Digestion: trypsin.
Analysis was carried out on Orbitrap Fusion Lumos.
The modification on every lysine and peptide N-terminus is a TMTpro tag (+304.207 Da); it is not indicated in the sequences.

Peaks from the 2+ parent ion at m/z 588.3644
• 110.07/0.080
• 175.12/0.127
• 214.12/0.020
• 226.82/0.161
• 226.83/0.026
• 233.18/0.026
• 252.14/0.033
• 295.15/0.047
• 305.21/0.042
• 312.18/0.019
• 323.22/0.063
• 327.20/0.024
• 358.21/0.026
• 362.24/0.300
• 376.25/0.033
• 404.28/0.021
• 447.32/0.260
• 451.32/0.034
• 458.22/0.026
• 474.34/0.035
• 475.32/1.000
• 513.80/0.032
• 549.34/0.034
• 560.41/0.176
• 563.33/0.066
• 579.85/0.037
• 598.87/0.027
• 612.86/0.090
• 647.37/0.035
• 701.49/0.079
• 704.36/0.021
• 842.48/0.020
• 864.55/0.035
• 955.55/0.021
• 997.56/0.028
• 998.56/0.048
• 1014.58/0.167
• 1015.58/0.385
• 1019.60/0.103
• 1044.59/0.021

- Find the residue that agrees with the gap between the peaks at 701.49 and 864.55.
  Peak-to-peak difference 163.06; matches tyrosine (Y), residue mass 163.06.

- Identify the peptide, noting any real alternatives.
  GILLYHR (probable, 95%)

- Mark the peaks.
  475.32 -> b2; 362.24 -> b1; 447.32 -> a2; 560.41 -> a3; 175.12 -> y1; 110.07 -> immonium H; 701.49 -> b4; 295.15 -> y2-17; 305.21 -> intact tag; 579.85 -> precursor-17^2; 864.55 -> b5; 458.22 -> y3-17; 312.18 -> y2

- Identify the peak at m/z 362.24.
  The m/z 362.24 peak is b1, meaning the first residue (G), charge 1+.

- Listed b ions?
  b1, b2, b4 and b5.

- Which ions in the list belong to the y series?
  y1 and y2.